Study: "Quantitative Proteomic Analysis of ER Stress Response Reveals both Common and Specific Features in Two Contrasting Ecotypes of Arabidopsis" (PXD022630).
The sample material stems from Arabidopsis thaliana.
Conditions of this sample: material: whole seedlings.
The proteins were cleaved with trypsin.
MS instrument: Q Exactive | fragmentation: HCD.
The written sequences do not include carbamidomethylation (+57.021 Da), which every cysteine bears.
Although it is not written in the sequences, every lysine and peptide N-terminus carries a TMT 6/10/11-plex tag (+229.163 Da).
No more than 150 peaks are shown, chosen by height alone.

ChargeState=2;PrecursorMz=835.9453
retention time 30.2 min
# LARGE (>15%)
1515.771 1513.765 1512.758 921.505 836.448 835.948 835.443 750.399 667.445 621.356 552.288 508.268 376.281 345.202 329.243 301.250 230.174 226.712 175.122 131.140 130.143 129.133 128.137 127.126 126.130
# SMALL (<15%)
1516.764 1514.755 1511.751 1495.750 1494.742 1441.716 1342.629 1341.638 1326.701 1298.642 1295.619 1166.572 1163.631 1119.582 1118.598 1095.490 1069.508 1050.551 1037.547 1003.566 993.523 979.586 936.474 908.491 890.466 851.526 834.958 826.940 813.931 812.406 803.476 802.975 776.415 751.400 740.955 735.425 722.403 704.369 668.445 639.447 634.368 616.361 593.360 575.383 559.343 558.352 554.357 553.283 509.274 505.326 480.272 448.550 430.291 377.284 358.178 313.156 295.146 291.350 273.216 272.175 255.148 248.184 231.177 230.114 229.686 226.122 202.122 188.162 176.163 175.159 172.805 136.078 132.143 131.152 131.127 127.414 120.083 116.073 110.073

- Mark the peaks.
  376.281 y1+ +K, 505.326 y2+ +E, 634.368 y3+ +E, 735.425 y4+ +T, 921.505 y5+ +W, 1050.551 y6+ +E, 1163.631 y7+ +L, 1326.701 y8+ +Y, 345.202 b1+ +D, 508.268 b2+ +Y, 621.356 b3+ +L, 750.399 b4+ +E, 936.474 b5+ +W, 1166.572 b7+ +TE, 1295.619 b8+ +E, 616.361 y3-H2O+, 480.272 a2+, 593.360 a3+, 722.403 a4+, 908.491 a5+, 826.940 p-H2O++, 835.948 p++, 136.078 Imm-Y, 230.174 whole tag, 126.130 tag reporter, 127.126 tag reporter, 128.137 tag reporter, 129.133 tag reporter, 130.143 tag reporter, 131.140 tag reporter, 131.152 tag reporter, 132.143 tag reporter M+1, 231.177 whole tag M+1, 377.284 y1+ M+1, 509.274 b2+ M+1, 751.400 b4+ M+1, 836.448 p++ M+1

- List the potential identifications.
  DYLEWTEEK
How sure: 99%

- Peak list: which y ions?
  y1, y2, y3, y4, y5, y6, y7 and y8.